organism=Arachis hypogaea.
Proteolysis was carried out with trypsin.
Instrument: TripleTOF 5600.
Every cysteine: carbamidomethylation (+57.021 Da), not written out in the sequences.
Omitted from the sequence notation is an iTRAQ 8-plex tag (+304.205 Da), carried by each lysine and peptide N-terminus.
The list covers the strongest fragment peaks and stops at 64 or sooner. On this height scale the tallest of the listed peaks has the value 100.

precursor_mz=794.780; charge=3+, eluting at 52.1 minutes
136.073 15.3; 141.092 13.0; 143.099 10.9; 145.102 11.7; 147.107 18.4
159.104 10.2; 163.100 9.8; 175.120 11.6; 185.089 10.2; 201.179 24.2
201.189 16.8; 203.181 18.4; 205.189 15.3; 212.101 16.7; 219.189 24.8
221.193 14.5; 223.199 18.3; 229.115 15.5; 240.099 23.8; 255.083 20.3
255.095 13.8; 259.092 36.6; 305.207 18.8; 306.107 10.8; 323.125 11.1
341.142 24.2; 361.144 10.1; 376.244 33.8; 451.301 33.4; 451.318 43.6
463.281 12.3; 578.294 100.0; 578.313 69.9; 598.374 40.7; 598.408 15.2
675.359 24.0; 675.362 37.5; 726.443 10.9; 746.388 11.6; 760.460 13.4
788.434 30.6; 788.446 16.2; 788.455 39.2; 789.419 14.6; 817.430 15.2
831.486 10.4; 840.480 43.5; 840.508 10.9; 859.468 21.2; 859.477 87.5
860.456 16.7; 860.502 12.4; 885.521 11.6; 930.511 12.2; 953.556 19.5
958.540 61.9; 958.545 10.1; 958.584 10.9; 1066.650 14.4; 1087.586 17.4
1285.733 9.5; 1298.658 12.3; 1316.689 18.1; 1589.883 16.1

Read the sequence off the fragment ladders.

Precursor: m/z 794.780; charge: 3+; neutral mass: 2381.318 Da.

The y-ion series, read from the C-terminus, with a start of 19.018 (water plus a proton):
y1 451.318: +432.300 = K(+304.21)
y2 598.374: +147.056 = F
y3 726.443: +128.069 = Q
y4 840.480: +114.037 = N
y5 953.556: +113.076 = L/I
y6 1066.650: +113.094 = L/I
Taking the last y ion from MH+ leaves 1315.68 = a gap that this step does not resolve

Take a proton (1.007) as the start and read the b series from the N-terminus:
b1 376.244: +375.237 = A with the terminal +304.21
b2 463.281: +87.037 = S
b3 578.313: +115.032 = D
b4 675.362: +97.049 = P
b5 788.446: +113.084 = L/I
b6 859.477: +71.031 = A
b7 958.545: +99.068 = V
b8 1087.586: +129.041 = E
b10 1316.689: +229.103 = a mass that would fit Q + T

Result: ASDPLAVE<229.103>LLNQFK, incomplete where a mass is shown. Mass does not tell L from I, so L stands for either.

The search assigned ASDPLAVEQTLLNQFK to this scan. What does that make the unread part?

229.103: QT, 229.106 by calculation
The peptide's calculated mass is 2381.342 Da.

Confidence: 99%
Fragment annotation: 376.244 b1+ | 451.318 y1+ | 463.281 b2+ | 578.313 b3+ | 598.374 y2+ | 675.362 b4+ | 726.443 y3+ | 788.446 b5+ | 831.486 a6+ | 840.480 y4+ | 859.477 b6+ | 953.556 y5+ | 958.545 b7+ | 1066.650 y6+ | 1087.586 b8+ | 1298.658 b10-H2O+ | 1316.689 b10+